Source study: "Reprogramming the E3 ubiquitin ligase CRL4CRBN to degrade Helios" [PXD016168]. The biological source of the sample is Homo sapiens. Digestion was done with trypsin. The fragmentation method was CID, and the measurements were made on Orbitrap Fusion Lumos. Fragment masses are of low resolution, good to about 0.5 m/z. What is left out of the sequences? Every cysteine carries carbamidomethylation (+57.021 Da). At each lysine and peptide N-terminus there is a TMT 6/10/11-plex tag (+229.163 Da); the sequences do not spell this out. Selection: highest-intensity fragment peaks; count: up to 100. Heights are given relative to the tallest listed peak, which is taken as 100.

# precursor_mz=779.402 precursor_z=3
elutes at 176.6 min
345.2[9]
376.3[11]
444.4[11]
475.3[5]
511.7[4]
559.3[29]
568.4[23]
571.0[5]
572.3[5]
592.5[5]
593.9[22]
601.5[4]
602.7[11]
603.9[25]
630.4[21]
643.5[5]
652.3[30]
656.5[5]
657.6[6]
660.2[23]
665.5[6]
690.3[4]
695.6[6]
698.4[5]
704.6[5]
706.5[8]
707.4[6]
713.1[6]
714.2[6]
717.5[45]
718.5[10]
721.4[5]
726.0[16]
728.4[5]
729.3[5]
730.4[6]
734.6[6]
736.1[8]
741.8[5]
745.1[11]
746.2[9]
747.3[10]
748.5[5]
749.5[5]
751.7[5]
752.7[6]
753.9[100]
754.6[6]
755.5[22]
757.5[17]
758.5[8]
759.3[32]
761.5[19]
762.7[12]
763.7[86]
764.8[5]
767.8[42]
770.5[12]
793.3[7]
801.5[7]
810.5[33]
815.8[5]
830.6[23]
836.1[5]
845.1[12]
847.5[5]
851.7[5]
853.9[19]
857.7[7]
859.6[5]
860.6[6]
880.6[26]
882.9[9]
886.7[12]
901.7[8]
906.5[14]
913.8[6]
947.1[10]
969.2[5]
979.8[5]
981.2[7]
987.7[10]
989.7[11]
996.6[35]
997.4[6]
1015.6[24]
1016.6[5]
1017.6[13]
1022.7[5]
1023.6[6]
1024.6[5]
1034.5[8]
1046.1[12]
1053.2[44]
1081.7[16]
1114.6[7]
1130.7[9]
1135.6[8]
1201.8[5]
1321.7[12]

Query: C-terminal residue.
Arginine, R.

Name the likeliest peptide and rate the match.
MACGGSIQTSVNALSADVLGR
Estimated confidence: almost certain, 99%

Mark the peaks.
- b13^2, 753.9
- y15-18^2, 763.7
- y7, 717.5
- b19^2, 1053.2
- b18^2, 996.6
- b14^2, 810.5
- b11-18^2 or y13^2, 652.3
- y5, 559.3
- b16-18^2, 880.6
- y10, 1015.6
- y8, 830.6
- y6, 630.4
- b15^2, 853.9
- b20^2, 1081.7
- b7, 906.5
- b8-17, 1017.6
- b11, 1321.7
- y4, 444.4
- b13-18^2, 745.1
- b18-18^2, 987.7
- b17^2, 947.1
- y3, 345.2
- b9, 1135.6
- b8, 1034.5
- b6, 793.3
- y11, 1114.6
- y12, 1201.8
- y12^2, 601.5

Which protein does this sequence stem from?
T-complex protein 1 subunit eta (CCT7, Q99832), residues 324 to 344.

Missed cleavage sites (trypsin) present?
No missed sites.